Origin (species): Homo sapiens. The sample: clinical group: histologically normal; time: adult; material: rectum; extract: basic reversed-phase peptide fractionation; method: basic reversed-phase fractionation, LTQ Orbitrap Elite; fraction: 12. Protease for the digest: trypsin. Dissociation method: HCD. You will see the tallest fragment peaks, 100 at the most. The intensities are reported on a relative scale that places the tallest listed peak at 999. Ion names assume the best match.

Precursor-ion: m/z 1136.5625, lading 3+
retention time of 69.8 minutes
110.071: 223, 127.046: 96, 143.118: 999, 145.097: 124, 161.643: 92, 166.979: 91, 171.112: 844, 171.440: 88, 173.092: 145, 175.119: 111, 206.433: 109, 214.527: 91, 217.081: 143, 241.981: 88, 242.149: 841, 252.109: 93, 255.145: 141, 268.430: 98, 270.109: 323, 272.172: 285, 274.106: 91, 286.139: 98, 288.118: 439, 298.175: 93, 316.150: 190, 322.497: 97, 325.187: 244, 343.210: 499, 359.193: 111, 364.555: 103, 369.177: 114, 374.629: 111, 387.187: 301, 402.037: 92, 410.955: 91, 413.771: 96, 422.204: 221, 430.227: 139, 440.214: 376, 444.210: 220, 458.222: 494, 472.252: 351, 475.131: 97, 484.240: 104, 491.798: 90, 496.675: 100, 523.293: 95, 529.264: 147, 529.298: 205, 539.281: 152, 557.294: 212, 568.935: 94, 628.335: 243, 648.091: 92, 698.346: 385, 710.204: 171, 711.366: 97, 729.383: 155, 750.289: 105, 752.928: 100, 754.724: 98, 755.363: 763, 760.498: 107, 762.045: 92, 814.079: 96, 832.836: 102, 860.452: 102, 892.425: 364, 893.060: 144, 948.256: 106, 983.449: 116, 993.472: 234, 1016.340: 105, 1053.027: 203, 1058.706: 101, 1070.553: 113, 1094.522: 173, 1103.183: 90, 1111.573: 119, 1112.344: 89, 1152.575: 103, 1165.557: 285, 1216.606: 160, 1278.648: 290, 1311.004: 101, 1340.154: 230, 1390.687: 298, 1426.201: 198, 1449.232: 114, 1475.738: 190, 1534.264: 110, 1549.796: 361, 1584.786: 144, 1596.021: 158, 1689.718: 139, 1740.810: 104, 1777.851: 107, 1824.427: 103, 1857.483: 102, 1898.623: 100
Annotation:
110.071 imm. H
143.118 a2
145.097 AT-CO internal
171.112 b2
173.092 AT internal
175.119 y1
217.081 TD internal
242.149 b3
255.145 y2-NH3
270.109 ATD-H2O internal
272.172 y2
274.106 DTG internal
286.139 DVA internal
288.118 ATD internal
316.150 TDV internal
325.187 b4-H2O
343.210 y3
387.187 ATDV internal
430.227 a5
440.214 b5-H2O
458.222 b5
472.252 y4
529.298 a6
539.281 b6-H2O
557.294 b6
628.335 b7
698.346 y6
711.366 b8-H2O
729.383 b8
755.363 y7
892.425 y8
993.472 y9
1094.522 y10
1165.557 y11
1278.648 y12
1340.154 y26 2+
1390.687 y27 2+
1426.201 y28 2+
1475.738 y29 2+
1549.796 y15
Possible identities:
* GLATDVATFTQGAAPGREDTGLLATTHGPEEAPR 99%
Mods: none
Precursor error: -2.8 ppm
Cleavages seen: 18 of 33
Organism: Homo sapiens
Observed mass: 3406.666 Da
Order not fixed by the main ion series: G1-L2, T4-D5, F9-D19, T20-L22, P29-E30